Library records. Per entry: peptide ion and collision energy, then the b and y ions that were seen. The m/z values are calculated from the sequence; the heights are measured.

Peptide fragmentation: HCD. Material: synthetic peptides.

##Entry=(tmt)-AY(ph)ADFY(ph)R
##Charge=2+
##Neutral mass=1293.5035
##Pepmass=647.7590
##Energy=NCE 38
# m/z	intensità	assegnazione
175.119	629	y1
301.207	250	b1
418.149	140	y2
544.237	180	b2
565.217	999	y3
615.274	130	b3
680.244	80	y4
730.301	999	b4
751.281	110	y5
877.369	290	b5
994.311	70	y6
1120.399	140	b6

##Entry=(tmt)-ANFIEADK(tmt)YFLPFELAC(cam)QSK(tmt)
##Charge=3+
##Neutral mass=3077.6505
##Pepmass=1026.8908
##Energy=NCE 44
# m/z	intensità	assegnazione
301.207	589	b1
376.276	619	y1
415.250	999	b2
463.308	440	y2
562.319	939	b3
591.366	230	y3
674.387	480	b8(2+)
675.403	579	b4
751.397	450	y4
755.919	310	b9(2+)
804.445	609	b5
822.434	340	y5
829.453	180	b10(2+)
875.482	240	b6
885.995	110	b11(2+)
935.518	220	y6
990.509	939	b7
1064.561	130	y7
1211.629	110	y8
1308.682	310	y9
1347.767	80	b8

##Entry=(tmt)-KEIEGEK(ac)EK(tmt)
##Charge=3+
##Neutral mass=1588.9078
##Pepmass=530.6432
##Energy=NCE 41
# m/z	intensità	assegnazione
244.158	10	b2(2+)
338.216	70	y3(2+)
376.276	999	y1
487.308	579	b2
505.318	480	y2
543.306	10	b7(2+)
600.392	140	b3
675.424	160	y3
729.434	70	b4
786.456	50	b5
804.466	20	y4
861.488	60	y5
915.498	30	b6
990.531	10	y6

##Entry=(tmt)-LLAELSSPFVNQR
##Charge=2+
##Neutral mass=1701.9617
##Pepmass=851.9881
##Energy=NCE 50
# m/z	intensità	assegnazione
175.119	410	y1
303.178	100	y2
343.254	999	b1
417.220	60	y3
456.338	569	b2
516.289	40	y4
527.375	430	b3
656.418	639	b4
663.357	10	y5
760.410	40	y6
769.502	120	b5
847.442	20	y7
856.534	60	b6
934.474	10	y8
943.566	20	b7
1047.558	10	y9

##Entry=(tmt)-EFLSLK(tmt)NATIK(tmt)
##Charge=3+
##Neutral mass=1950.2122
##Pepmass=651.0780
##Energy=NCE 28
# m/z	intensità	assegnazione
331.226	150	y4(2+)
359.213	699	b1
376.276	719	y1
489.360	240	y2
506.281	310	b2
566.876	420	y6(2+)
588.873	959	b6(2+)
590.407	589	y3
619.365	250	b3
623.418	380	y7(2+)
645.895	969	b7(2+)
661.445	450	y4
666.934	929	y8(2+)
681.413	999	b8(2+)
723.476	509	y9(2+)
731.937	619	b9(2+)
775.488	440	y5
788.479	370	b10(2+)
797.011	839	y10(2+)

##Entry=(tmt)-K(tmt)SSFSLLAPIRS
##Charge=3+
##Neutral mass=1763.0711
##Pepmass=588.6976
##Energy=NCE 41
# m/z	intensità	assegnazione
236.648	20	y4(2+)
262.151	60	y2
294.218	70	b1(2+)
337.734	90	b2(2+)
375.235	20	y3
381.250	220	b3(2+)
454.784	280	b4(2+)
472.288	270	y4
498.300	999	b5(2+)
543.325	280	y5
554.842	989	b6(2+)
587.428	40	b1
611.384	579	b7(2+)
646.903	280	b8(2+)
656.409	210	y6
674.460	10	b2
769.493	130	y7
856.525	140	y8
908.561	40	b4
995.593	60	b5
1003.594	60	y9
1090.625	80	y10
1108.677	60	b6
1177.658	90	y11
1221.761	10	b7
1292.798	30	b8

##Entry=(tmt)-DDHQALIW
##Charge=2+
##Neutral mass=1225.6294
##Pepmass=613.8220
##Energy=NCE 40
# m/z	intensità	assegnazione
205.097	60	y1
318.181	20	y2
345.197	30	b1
363.174	999	b4(2+)
398.693	549	b5(2+)
455.235	20	b6(2+)
460.224	80	b2
597.283	130	b3
725.342	20	b4
796.379	30	b5

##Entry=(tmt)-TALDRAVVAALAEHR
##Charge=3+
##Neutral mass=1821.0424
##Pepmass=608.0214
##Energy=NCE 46
# m/z	intensità	assegnazione
175.119	999	y1
312.178	549	y2
331.218	150	b1
393.737	160	b5(2+)
402.255	270	b2
429.256	40	b6(2+)
441.220	30	y3
478.790	70	b7(2+)
512.258	80	y4
515.339	210	b3
528.324	140	b8(2+)
563.843	230	b9(2+)
596.849	60	y11(2+)
599.361	320	b10(2+)
625.342	70	y5
630.366	290	b4
655.903	120	b11(2+)
691.422	20	b12(2+)
696.379	90	y6
767.416	170	y7
866.484	110	y8
965.553	50	y9
1036.590	40	y10
1126.678	30	b9
1197.715	40	b10

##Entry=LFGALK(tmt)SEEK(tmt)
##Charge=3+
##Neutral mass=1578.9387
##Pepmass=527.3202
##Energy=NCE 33
# m/z	intensità	assegnazione
261.160	110	b2
318.181	120	b3
376.276	170	y1
389.218	40	b4
505.318	240	y2
539.829	450	y5(2+)
596.371	300	y6(2+)
631.890	100	y7(2+)
634.361	80	y3
660.400	999	y8(2+)
721.393	210	y4
733.935	160	y9(2+)

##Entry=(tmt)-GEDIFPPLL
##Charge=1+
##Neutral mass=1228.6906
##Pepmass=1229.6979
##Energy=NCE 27
# m/z	intensità	assegnazione
342.239	20	y3
416.234	30	b2
439.292	470	y4
531.261	270	b3
586.360	20	y5
644.345	300	b4
791.414	999	b5
888.466	90	b6
1098.603	70	b8

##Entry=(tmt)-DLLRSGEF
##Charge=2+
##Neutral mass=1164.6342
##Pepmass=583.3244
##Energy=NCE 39
# m/z	intensità	assegnazione
166.086	779	y1
345.197	999	b1
364.237	579	b4(2+)
407.753	90	b5(2+)
436.264	150	b6(2+)
458.281	919	b2
500.785	579	b7(2+)
571.365	709	b3
595.283	140	y5
708.367	140	y6
821.452	989	y7

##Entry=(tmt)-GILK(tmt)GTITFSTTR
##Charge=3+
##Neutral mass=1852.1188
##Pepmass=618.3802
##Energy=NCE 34
# m/z	intensità	assegnazione
175.119	999	y1
276.167	100	y2
287.192	250	b1
377.214	50	y3
400.276	310	b2
435.812	220	b4(2+)
464.246	50	y4
464.323	150	b5(2+)
513.360	210	b3
514.847	549	b6(2+)
571.389	460	b7(2+)
611.315	110	y5
621.913	759	b8(2+)
670.890	160	y10(2+)
695.447	290	b9(2+)
712.362	260	y6
727.432	360	y11(2+)
738.963	340	b10(2+)
783.974	110	y12(2+)
789.487	100	b11(2+)
825.446	190	y7
840.011	320	b12(2+)
926.494	130	y8
983.516	480	y9